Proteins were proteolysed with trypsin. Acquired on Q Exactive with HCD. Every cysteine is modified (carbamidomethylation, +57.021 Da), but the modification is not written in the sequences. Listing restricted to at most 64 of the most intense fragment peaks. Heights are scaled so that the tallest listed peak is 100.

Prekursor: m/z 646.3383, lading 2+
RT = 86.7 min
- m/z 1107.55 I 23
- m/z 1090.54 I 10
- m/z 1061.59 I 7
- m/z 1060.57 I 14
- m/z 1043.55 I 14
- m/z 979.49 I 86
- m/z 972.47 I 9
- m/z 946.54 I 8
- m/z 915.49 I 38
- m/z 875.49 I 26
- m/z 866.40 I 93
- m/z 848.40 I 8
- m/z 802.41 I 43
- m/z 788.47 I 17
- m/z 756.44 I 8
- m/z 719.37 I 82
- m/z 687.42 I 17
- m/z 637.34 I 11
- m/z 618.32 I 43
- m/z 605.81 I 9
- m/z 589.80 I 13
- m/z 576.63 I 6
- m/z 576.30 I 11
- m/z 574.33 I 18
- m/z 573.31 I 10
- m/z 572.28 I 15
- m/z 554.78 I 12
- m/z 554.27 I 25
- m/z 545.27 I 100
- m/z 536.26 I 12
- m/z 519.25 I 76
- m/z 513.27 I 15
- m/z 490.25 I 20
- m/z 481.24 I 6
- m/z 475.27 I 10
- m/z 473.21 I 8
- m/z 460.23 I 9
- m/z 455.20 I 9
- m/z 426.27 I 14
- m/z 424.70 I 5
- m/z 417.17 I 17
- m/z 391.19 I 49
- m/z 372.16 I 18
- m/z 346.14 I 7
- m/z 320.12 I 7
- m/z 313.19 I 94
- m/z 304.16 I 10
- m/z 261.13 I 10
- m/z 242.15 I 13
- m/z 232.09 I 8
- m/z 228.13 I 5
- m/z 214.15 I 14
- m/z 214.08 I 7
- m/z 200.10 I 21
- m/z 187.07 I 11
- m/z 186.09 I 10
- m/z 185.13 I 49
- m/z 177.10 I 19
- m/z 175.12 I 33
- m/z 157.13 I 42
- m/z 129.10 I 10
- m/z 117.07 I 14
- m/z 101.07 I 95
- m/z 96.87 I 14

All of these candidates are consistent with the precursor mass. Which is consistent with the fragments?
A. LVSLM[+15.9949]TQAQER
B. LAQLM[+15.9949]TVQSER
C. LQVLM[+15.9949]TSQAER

B

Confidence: 99%
Fragment ions: 101.07 (immonium Q); 157.13 (a2); 175.12 (y1); 185.13 (b2); 200.10 (internal AQ); 214.15 (internal QL-CO); 228.13 (internal VQ); 242.15 (internal QL); 261.13 (internal LM[+15.9949]); 304.16 (y2); 313.19 (b3); 391.19 (y3); 424.70 (y7-H2O++); 426.27 (b4); 460.23 (internal AQLM[+15.9949]); 481.24 (y8-H2O++); 490.25 (y8++); 519.25 (y4); 545.27 (y9-H2O++); 554.27 (y9++); 573.31 (b5); 589.80 (y10++); 618.32 (y5); 637.34 (parent-H2O++); 719.37 (y6); 802.41 (y7-CH4SO); 848.40 (y7-H2O); 866.40 (y7); 915.49 (y8-CH4SO); 979.49 (y8); 1043.55 (y9-CH4SO); 1107.55 (y9)